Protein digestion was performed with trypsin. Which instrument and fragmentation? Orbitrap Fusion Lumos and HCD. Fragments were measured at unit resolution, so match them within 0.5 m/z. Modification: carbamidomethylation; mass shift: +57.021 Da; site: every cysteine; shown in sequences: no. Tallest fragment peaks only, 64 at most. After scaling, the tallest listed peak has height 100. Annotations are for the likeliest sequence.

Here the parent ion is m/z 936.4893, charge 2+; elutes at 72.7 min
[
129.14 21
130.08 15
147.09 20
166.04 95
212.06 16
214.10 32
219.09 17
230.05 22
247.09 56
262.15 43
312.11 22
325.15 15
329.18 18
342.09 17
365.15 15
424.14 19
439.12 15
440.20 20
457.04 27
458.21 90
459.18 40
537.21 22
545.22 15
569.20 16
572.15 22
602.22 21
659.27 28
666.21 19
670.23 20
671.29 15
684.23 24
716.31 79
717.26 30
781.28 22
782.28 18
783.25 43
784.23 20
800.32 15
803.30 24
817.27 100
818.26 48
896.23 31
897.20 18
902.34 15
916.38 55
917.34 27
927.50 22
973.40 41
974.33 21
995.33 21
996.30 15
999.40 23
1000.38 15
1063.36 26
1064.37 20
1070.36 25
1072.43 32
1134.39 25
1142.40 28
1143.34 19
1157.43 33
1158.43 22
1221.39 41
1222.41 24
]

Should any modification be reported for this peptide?
No.

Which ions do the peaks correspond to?
m/z 147.09: y1
m/z 262.15: y2
m/z 803.30: y7
m/z 902.34: y8
m/z 973.40: y9
m/z 1072.43: y10
m/z 329.18: b3
m/z 457.04: b4
m/z 800.32: b7
m/z 129.14: y1-H2O
m/z 312.11: b3-NH3
m/z 439.12: b4-H2O
m/z 440.20: b4-NH3
m/z 670.23: b6-NH3
m/z 783.25: b7-NH3
m/z 659.27: a6
m/z 927.50: prec-H2O++
m/z 784.23: b7-NH3 isotope
m/z 974.33: y9 isotope

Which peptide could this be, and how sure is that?
QSLQTELVAVNNELADK
Probability: 99%

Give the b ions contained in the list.
b3, b4 and b7.

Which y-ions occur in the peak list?
y1, y2, y7, y8, y9 and y10.

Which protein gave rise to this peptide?
Uncharacterized protein (A0A913WWE5), residues 1298 to 1314.